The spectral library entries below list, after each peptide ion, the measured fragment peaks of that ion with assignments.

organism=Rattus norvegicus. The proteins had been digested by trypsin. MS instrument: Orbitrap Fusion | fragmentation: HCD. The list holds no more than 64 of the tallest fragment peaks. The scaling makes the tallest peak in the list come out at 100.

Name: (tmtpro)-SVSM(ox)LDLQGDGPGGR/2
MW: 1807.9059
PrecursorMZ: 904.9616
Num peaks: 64
155.082 2 internal GP
158.093 2 y1-NH3+
175.119 4 y1+
212.103 2 internal GPG
215.114 2 y2-NH3+
230.171 5
233.181 2
269.125 1 internal GPGG
272.136 2 y3-NH3+
305.215 5 whole tag
329.157 2
348.257 1
364.252 2 a1+
369.188 3 y4-NH3+
374.237 2
376.252 2
383.204 2
384.199 2
386.215 4 y4+
388.288 2
392.247 14 b1+
408.199 3
425.226 4
426.210 7 y5-NH3+
434.258 3
443.236 100 y5+
451.320 3
463.321 4 a2+
473.306 2 b2-H2O+
491.315 7 b2+
550.353 2 a3+
578.348 5 b3+
598.259 2 y7-NH3+
615.285 2 y7+
648.390 2
661.386 4 b4-CH4SO+
719.426 2
725.381 2 b4+
737.517 2
774.469 2 b5-CH4SO+
797.354 2
837.921 2
838.424 2 y9-H2O+
856.428 21 y9+
872.962 10 p-CH4SO++
873.527 2
889.496 10 b6-CH4SO+
953.492 2 b6+
971.454 2 y10+
1002.580 2 b7-CH4SO+
1080.657 2
1084.539 2 y11+
1130.640 2 b8-CH4SO+
1141.558 2
1254.609 3 y13-CH4SO+
1302.688 4 b10-CH4SO+
1571.776 2
1572.780 2
1583.778 3
1584.782 7
1587.807 3
1587.905 3
1588.791 6
1589.799 10
Estimated confidence: 99%

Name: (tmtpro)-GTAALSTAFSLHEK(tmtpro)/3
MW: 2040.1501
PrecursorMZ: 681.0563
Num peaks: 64
120.081 27 immonium F
136.076 6
156.077 6
158.092 5
159.092 5
171.076 6
175.119 13
183.113 5
212.683 18
216.098 5
230.170 16
233.180 6
249.098 7 internal HE-H2O
251.150 6 internal LH
255.145 12
267.109 11 internal HE
272.171 11
288.134 5
303.182 14
305.214 23 whole tag
323.225 13
326.150 6
358.176 48
359.214 25 y3++
359.725 22
362.235 8 b1+
386.171 13
388.288 14
394.235 10
403.240 6
409.219 13
435.754 21
444.759 7
451.320 63 y1+
463.283 9 b2+
471.260 72
480.278 13
499.255 14
524.246 8
534.321 34 b3+
548.373 5
562.352 13 y2-H2O+
577.363 6 a4+
580.362 52 y2+
605.358 100 b4+
642.395 6
700.373 10
717.421 42 y3+
718.444 34 b5+
787.463 17 b6-H2O+
799.442 51
805.474 14 b6+
830.504 8 y4+
888.511 11 b7-H2O+
906.523 5 b7+
912.526 9
917.538 9 y5+
959.547 8 b8-H2O+
977.559 9 b8+
1064.606 7 y6+
1069.578 9
1124.628 7 b9+
1170.627 5
1193.649 8 b10-H2O+
Estimated confidence: 99%

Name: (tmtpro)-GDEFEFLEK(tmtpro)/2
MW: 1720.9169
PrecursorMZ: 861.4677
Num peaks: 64
120.081 22 immonium F
136.076 13
158.093 12
167.093 8
175.119 17
176.795 7
187.072 7
197.166 8
204.518 8
212.103 8
230.171 42
232.177 10
233.180 25
244.093 7
245.077 8 internal DE
255.004 9
257.257 8
258.145 12
290.290 8
298.684 7
305.215 53 whole tag
322.240 16
348.257 13
362.236 13 b1+
376.288 11
388.288 30
392.247 9
404.283 10
420.242 11
451.320 100 y1+
477.263 63 b2+
518.784 7
539.365 8
547.726 11
549.336 9
565.216 7
578.312 18 a3+
580.363 28 y2+
590.485 7
606.306 44 b3+
613.999 7
693.445 32 y3+
721.282 18
721.322 7
725.379 15 a4+
727.310 10
753.373 30 b4+
825.199 8
840.515 24 y4+
854.419 15 a5+
882.415 53 b5+
914.465 10
969.553 10 y5+
1001.486 14 a6+
1029.487 46 b6+
1039.809 7
1142.565 23 b7+
1175.570 8
1271.614 17 b8+
1519.208 8
1539.984 11
1560.791 12
1561.787 13
1566.791 14
Estimated confidence: 99%

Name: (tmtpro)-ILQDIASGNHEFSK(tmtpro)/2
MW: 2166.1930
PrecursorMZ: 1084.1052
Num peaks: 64
124.672 4
125.515 4
137.364 4
139.054 4
140.903 4
152.456 4
158.995 4
165.686 4
173.150 5
175.052 5
176.160 4
179.170 8
186.218 5
192.383 4
197.262 4
230.170 28
232.177 9
233.180 13
284.625 4
301.556 17
304.230 4
305.215 57 whole tag
352.194 4
366.177 4
388.288 11
390.304 45 a1+
418.299 100 b1+
451.320 53 y1+
467.201 5
468.279 11
470.258 5 internal LQDI
514.782 5
531.383 39 b2+
538.352 23 y2+
553.180 5
566.347 7
597.321 5
659.442 23 b3+
685.421 34 y3+
711.362 15
722.175 21
774.469 96 b4+
796.454 6 y4-H2O+
814.463 20 y4+
830.339 4
858.533 4
887.551 20 b5+
943.427 5
951.519 22 y5+
958.589 8 b6+
999.962 5
1065.593 7
1102.499 13
1209.613 12 y8+
1216.680 7 b9+
1280.650 14 y9+
1393.737 7 y10+
1483.784 6
1508.770 6 y11+
1545.568 4
1712.282 5
1990.031 7
1996.038 5
2007.055 7
Estimated confidence: 99%

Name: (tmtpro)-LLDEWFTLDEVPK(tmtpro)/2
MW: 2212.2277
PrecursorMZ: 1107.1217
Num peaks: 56
120.081 4 immonium F
159.092 6 immonium W
173.150 1
179.170 2
187.144 2 internal TL-CO
215.139 1 internal TL
229.118 2 internal LD
230.170 9
231.113 1
232.177 2
233.180 5
245.077 3 internal DE
304.230 2
305.214 19 whole tag
316.200 1
319.210 2
330.166 2 internal TLD
344.145 1 internal DEV
358.161 2 internal LDE
370.210 1
376.231 1
388.288 8
390.303 18 a1+
393.258 1
394.254 2
417.192 1
417.296 1
418.298 36 b1+
431.157 2 internal DEW
451.320 17 y1+
461.304 1
477.234 1 internal FTLD
503.388 1 a2+
528.225 1
530.362 2 y2-H2O+
531.383 13 b2+
547.370 4
548.373 100 y2+
645.406 2
646.410 37 b3+
647.442 5 y3+
747.457 6 a4+
758.474 2 y4-H2O+
775.453 32 b4+
776.486 2 y4+
891.511 2 y5+
917.541 2
933.537 9 a5+
961.532 16 b5+
1080.606 4
1165.613 1
1191.637 6 b7-H2O+
1209.649 4 b7+
1304.722 2 b8-H2O+
1437.759 6 b9+
1566.800 4 b10+
Estimated confidence: 99%